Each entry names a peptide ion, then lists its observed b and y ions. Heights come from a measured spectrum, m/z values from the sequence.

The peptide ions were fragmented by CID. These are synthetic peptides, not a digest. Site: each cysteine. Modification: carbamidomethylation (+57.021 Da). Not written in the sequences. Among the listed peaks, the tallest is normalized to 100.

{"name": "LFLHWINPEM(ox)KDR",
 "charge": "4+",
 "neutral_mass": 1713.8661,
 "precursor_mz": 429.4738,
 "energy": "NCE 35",
 "moz": [140.085,175.119,189.097,209.624,256.155,261.160,264.462,283.142,290.146,302.476,340.171,347.663,349.195,374.244,402.197,405.737,418.241,453.211,462.758,485.578,509.753,511.285,511.303,565.276,575.806,602.793,649.324,671.322,694.319,697.382,713.371,727.864,770.884,791.372,801.398,810.466,905.415,924.509,1018.499,1021.562,1150.604],
 "int": [1,1,1,1,1,5,1,5,1,1,1,1,1,1,3,1,1,6,1,100,3,2,2,1,1,7,1,2,1,1,1,1,1,1,1,1,1,1,1,1,1],
 "assignment": ["y(3)^3","y(1)","y(4)^3","y(3)^2","b(4)^2","b(2)","y(6)^3","y(4)^2","y(2)","y(7)^3","y(8)^3","y(5)^2","b(5)^2","b(3)","y(9)^3","b(6)^2","y(3)","y(7)^2","b(7)^2","y(11)^3","y(8)^2","b(8)^2","b(4)","y(4)","b(9)^2","y(9)^2","b(10)^2","y(10)^2","y(5)","b(5)","b(11)^2","y(11)^2","b(12)^2","y(6)","y(12)^2","b(6)","y(7)","b(7)","y(8)","b(8)","b(9)"]}

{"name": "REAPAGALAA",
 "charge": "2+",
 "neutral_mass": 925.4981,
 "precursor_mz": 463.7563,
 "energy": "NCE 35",
 "moz": [161.092,274.176,286.151,327.172,345.213,357.188,383.714,402.235,419.233,473.272,525.278,570.325,582.299,641.362,653.337,766.421,837.458],
 "int": [3,2,1,1,1,1,25,1,100,1,1,1,1,1,5,10,1],
 "assignment": ["y(2)","y(3)","b(2)","b(7)^2","y(4)","b(3)","b(8)^2","y(5)","b(9)^2","y(6)","b(5)","y(7)","b(6)","y(8)","b(7)","b(8)","b(9)"]}

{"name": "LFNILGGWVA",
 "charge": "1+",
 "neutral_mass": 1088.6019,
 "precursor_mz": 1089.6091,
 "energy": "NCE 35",
 "moz": [375.203,488.287,601.371,602.330,658.392,715.414,829.457,901.493,1000.561],
 "int": [2,2,6,5,4,4,4,48,100],
 "assignment": ["y(3)","b(4)","b(5)","y(6)","b(6)","y(7)","y(8)","b(8)","b(9)"]}

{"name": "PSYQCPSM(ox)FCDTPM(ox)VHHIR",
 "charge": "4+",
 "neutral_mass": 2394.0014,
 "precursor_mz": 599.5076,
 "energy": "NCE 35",
 "moz": [175.119,185.092,188.112,213.135,221.135,270.146,281.664,288.203,302.497,331.198,348.155,425.262,427.866,453.242,476.214,503.766,525.900,554.911,561.280,562.321,587.262,636.245,641.295,661.389,703.276,714.829,733.297,740.971,788.347,808.425,820.329,831.863,880.389,905.477,960.405,967.365,1006.525,1024.434,1114.433,1389.491],
 "int": [2,2,1,2,1,2,1,1,1,1,4,4,18,14,58,27,33,10,67,13,88,53,100,5,1,75,3,2,35,2,11,5,6,1,1,19,1,2,5,1],
 "assignment": ["y(1)","b(2)","y(4)^3","y(3)^2","y(5)^3","y(6)^3","y(4)^2","y(2)","y(7)^3","y(5)^2","b(3)","y(3)","y(10)^3","y(7)^2","b(4)","y(8)^2","y(12)^3","y(13)^3","y(9)^2","y(4)","y(14)^3","b(5)","y(10)^2","y(5)","b(17)^3","y(11)^2","b(6)","b(18)^3","y(12)^2","y(6)","b(7)","y(13)^2","y(14)^2","y(7)","y(15)^2","b(8)","y(8)","y(16)^2","b(9)","b(11)"]}

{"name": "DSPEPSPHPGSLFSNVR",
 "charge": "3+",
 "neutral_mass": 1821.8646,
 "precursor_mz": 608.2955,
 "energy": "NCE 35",
 "moz": [175.119,203.066,274.187,300.119,368.211,388.230,424.183,429.162,440.238,475.262,488.764,501.220,526.214,544.736,557.294,601.278,613.246,622.331,649.336,674.812,697.862,718.328,735.415,762.384,775.350,810.910,822.447,824.884,847.358,879.468,944.411,976.521,1001.432,1088.464,1297.665],
 "int": [1,2,1,1,1,1,1,9,1,1,6,1,1,1,1,1,1,2,3,1,100,1,1,7,6,41,1,3,1,1,1,2,1,1,1],
 "assignment": ["y(1)","b(2)","y(2)","b(3)","y(6)^2","y(3)","b(8)^2","b(4)","y(8)^2","y(4)","y(9)^2","b(10)^2","b(5)","b(11)^2","y(10)^2","b(12)^2","b(6)","y(5)","y(12)^2","b(13)^2","y(13)^2","b(14)^2","y(6)","y(14)^2","b(15)^2","y(15)^2","y(7)","b(16)^2","b(8)","y(8)","b(9)","y(9)","b(10)","b(11)","y(12)"]}

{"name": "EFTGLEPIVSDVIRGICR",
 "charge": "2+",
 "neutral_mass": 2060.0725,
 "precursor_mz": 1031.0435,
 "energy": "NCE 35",
 "moz": [335.150,378.166,435.187,448.234,505.255,538.287,548.271,587.822,644.364,661.356,677.314,692.890,757.411,774.367,774.440,807.430,842.464,873.509,887.451,892.988,943.988,986.519,988.536,1073.551,1075.568,1174.636,1188.578,1287.647,1287.720,1384.773,1400.731,1513.816,1556.832,1613.853,1626.900,1683.921,1726.937,1784.969,1886.968,1932.037],
 "int": [3,1,1,3,22,2,4,5,8,2,6,100,15,5,5,1,20,80,6,20,4,15,12,3,12,4,8,2,2,10,2,2,6,2,1,1,4,1,5,1],
 "assignment": ["y(2)","b(3)","b(4)","y(3)","y(4)","y(9)^2","b(5)","y(10)^2","y(11)^2","y(5)","b(6)","y(12)^2","y(13)^2","b(7)","y(6)","b(15)^2","y(15)^2","y(7)","b(8)","y(16)^2","b(17)^2","b(9)","y(8)","b(10)","y(9)","y(10)","b(11)","b(12)","y(11)","y(12)","b(13)","y(13)","b(14)","b(15)","y(14)","y(15)","b(16)","y(16)","b(17)","y(17)"]}

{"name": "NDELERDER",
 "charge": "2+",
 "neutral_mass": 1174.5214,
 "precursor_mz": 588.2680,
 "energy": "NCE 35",
 "moz": [175.119,230.077,288.148,304.162,352.670,359.120,379.177,409.212,419.188,472.204,473.733,531.247,575.290,601.246,704.332,757.348,817.416,872.374,946.459,1001.417,1061.486],
 "int": [13,5,7,60,2,12,1,15,5,4,100,10,13,2,2,6,6,80,1,40,1],
 "assignment": ["y(1)","b(2)","y(4)^2","y(2)","y(5)^2","b(3)","b(6)^2","y(6)^2","y(3)","b(4)","y(7)^2","y(8)^2","y(4)","b(5)","y(5)","b(6)","y(6)","b(7)","y(7)","b(8)","y(8)"]}

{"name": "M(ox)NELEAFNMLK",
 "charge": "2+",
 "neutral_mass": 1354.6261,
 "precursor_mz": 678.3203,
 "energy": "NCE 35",
 "moz": [260.197,262.086,362.197,391.128,391.237,483.260,504.212,505.280,633.255,652.349,704.292,723.386,851.360,852.428,965.403,965.512,1094.555,1096.444,1208.598,1209.528],
 "int": [7,26,1,50,50,1,28,39,24,40,8,72,11,100,95,95,31,10,6,13],
 "assignment": ["y(2)","b(2)","y(6)^2","b(3)","y(3)","y(8)^2","b(4)","y(4)","b(5)","y(5)","b(6)","y(6)","b(7)","y(7)","b(8)","y(8)","y(9)","b(9)","y(10)","b(10)"]}

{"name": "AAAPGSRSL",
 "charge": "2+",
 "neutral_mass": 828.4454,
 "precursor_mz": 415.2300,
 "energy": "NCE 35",
 "moz": [132.102,143.081,214.119,219.134,306.167,308.674,311.171,344.193,349.683,368.193,375.235,379.711,455.225,462.267,519.289,611.326,616.341,687.378,698.358,758.416],
 "int": [1,8,19,1,1,100,1,55,1,1,1,1,1,1,3,1,56,6,1,1],
 "assignment": ["y(1)","b(2)","b(3)","y(2)","b(7)^2","y(6)^2","b(4)","y(7)^2","b(8)^2","b(5)","y(3)","y(8)^2","b(6)","y(4)","y(5)","b(7)","y(6)","y(7)","b(8)","y(8)"]}

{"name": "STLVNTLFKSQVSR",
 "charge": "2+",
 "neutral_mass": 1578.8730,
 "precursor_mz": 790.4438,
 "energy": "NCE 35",
 "moz": [262.151,302.171,361.219,401.239,426.240,482.782,489.278,502.792,515.282,533.306,546.308,576.310,590.328,610.338,616.330,639.862,696.404,703.388,704.405,729.414,746.928,851.473,876.483,964.557,1004.578,1065.605,1091.609,1179.648,1219.668,1278.716,1318.737,1391.801,1405.769],
 "int": [4,9,6,6,3,3,14,1,2,4,1,80,17,1,5,43,38,2,55,5,7,100,3,50,2,44,6,78,4,15,4,3,3],
 "assignment": ["y(2)","b(3)","y(3)","b(4)","y(7)^2","y(8)^2","y(4)","b(9)^2","b(5)","y(9)^2","b(10)^2","y(5)","y(10)^2","b(11)^2","b(6)","y(11)^2","y(12)^2","b(13)^2","y(6)","b(7)","y(13)^2","y(7)","b(8)","y(8)","b(9)","y(9)","b(10)","y(10)","b(11)","y(11)","b(12)","y(12)","b(13)"]}

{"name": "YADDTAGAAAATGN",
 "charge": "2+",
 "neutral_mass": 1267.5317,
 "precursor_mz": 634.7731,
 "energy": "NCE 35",
 "moz": [362.167,433.204,465.162,504.241,566.209,575.278,765.305,836.342,907.379,978.416,1034.438,1079.464],
 "int": [13,44,10,100,27,9,89,54,39,16,4,17],
 "assignment": ["y(4)","y(5)","b(4)","y(6)","b(5)","y(7)","b(8)","b(9)","b(10)","b(11)","y(12)","b(12)"]}

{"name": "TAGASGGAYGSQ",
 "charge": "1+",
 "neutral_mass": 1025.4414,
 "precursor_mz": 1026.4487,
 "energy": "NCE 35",
 "moz": [291.130,301.151,388.183,445.204,454.193,502.226,525.230,573.263,582.252,639.273,726.305,736.326,793.348,797.342,854.364,880.380,925.401],
 "int": [1,1,1,2,30,5,12,30,15,36,54,63,18,12,100,48,5],
 "assignment": ["y(3)","b(4)","b(5)","b(6)","y(4)","b(7)","y(5)","b(8)","y(6)","y(7)","y(8)","b(9)","b(10)","y(9)","y(10)","b(11)","y(11)"]}

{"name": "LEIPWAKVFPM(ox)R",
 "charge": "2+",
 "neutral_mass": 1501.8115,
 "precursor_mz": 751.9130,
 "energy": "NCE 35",
 "moz": [243.134,322.154,356.218,397.223,419.207,453.271,469.279,525.781,542.813,566.276,574.308,591.340,630.850,639.350,664.857,665.344,695.371,710.387,793.439,838.482,864.476,937.551,1050.555,1084.619,1147.608,1181.672,1260.692,1328.707,1389.735],
 "int": [5,1,2,1,7,1,1,5,30,16,100,1,77,4,1,14,8,8,12,1,12,9,5,10,24,1,1,2,1],
 "assignment": ["b(2)","y(2)","b(3)","y(6)^2","y(3)","b(4)","b(8)^2","y(8)^2","b(9)^2","y(4)","y(9)^2","b(10)^2","y(10)^2","b(5)","b(11)^2","y(5)","y(11)^2","b(6)","y(6)","b(7)","y(7)","b(8)","y(8)","b(9)","y(9)","b(10)","y(10)","b(11)","y(11)"]}

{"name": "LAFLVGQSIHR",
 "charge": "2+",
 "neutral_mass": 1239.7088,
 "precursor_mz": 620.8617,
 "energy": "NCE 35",
 "moz": [175.119,185.128,312.178,332.197,349.191,398.725,425.262,445.281,455.267,512.294,528.801,533.806,544.349,564.320,601.371,640.353,697.374,729.429,796.442,816.461,909.526,929.545,1056.595,1066.604,1127.632],
 "int": [1,2,16,22,1,4,11,19,12,17,56,2,16,8,6,11,100,4,57,6,16,5,6,13,1],
 "assignment": ["y(1)","b(2)","y(2)","b(3)","y(6)^2","y(7)^2","y(3)","b(4)","y(8)^2","y(4)","y(9)^2","b(10)^2","b(5)","y(10)^2","b(6)","y(5)","y(6)","b(7)","y(7)","b(8)","y(8)","b(9)","y(9)","b(10)","y(10)"]}